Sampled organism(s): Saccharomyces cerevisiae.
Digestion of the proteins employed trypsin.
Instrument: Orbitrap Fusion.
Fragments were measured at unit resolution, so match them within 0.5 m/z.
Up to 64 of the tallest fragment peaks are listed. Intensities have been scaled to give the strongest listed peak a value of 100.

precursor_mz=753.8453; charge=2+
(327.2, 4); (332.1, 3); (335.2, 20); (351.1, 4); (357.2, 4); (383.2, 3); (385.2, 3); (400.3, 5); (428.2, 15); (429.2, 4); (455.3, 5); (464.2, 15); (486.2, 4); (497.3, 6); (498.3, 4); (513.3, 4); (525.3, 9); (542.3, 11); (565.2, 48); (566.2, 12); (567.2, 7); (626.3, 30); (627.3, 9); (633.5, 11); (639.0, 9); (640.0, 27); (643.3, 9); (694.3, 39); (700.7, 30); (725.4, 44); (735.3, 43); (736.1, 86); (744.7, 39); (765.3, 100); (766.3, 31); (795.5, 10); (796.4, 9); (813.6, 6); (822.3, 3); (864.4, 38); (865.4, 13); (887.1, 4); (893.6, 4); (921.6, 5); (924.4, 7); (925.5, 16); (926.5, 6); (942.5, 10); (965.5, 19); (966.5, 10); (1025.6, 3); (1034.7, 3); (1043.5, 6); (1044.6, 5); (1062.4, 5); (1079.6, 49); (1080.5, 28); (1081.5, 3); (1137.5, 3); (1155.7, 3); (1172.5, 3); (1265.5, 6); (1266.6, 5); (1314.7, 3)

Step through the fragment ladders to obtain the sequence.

Neutral precursor mass: 1505.676 Da, from m/z 753.8453 at charge 2+.

For the y series, read from the C-terminus and start from water plus a proton (19.018):
y2 335.2: +316.2 = maybe C(+57.02) + R; order not shown
y3 464.2: +129.0 = E
y4 565.2: +101.0 = T
y5 694.3: +129.1 = E
y6 765.3: +71.0 = A
y7 864.4: +99.1 = V
y8 965.5: +101.1 = T
y9 1079.6: +114.1 = N
y10 1265.5: +185.9 = E(+57.02)
Beyond the last y ion, up to the whole peptide (MH+): 241.2 = maybe K/Q + L/I; order not shown

b ladder from the N-terminus, baseline proton = 1.007:
b 428.2: +427.2 = a gap, left open
b 542.3: +114.1 = N
b 643.3: +101.0 = T
b 942.5: +299.2 = maybe L/I + W; order not shown
b 1043.5: +101.0 = T
b 1172.5: +129.0 = E
From the last b ion to the whole peptide (MH+ - H2O): 316.2 = maybe C(+57.02) + R; order not shown

Sequence with mass gaps: [gap 241.2]E[Carbamidomethyl]NTVAETE[gap 316.2].

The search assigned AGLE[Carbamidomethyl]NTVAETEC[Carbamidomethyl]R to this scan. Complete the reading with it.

AGL accounts for the 241.2 gap (calc. 241.143).
C[Carbamidomethyl]R accounts for the 316.2 gap (calc. 316.132).
The whole peptide comes to 1505.678 Da, against 1505.676 measured.

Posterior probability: 0.90
Matched peaks:
mz,ion
335.2,y2
383.2,y6 2+
400.3,a4
428.2,b4
429.2,b4 iso1
464.2,y3
525.3,b5-NH3
542.3,b5
565.2,y4
566.2,y4 iso1
626.3,b6-NH3
627.3,b6-NH3 iso1
633.5,y10 2+
643.3,b6
694.3,y5
744.7,prec-H2O 2+
765.3,y6
766.3,y6 iso1
795.5,b8-H2O
864.4,y7
865.4,y7 iso1
924.4,b9-H2O
925.5,b9-NH3
926.5,b9-NH3 iso1
942.5,b9
965.5,y8
966.5,y8 iso1
1025.6,b10-H2O
1043.5,b10
1079.6,y9
1080.5,y9 iso1
1172.5,b11
1265.5,y10
1266.6,y10 iso1
1314.7,b12-H2O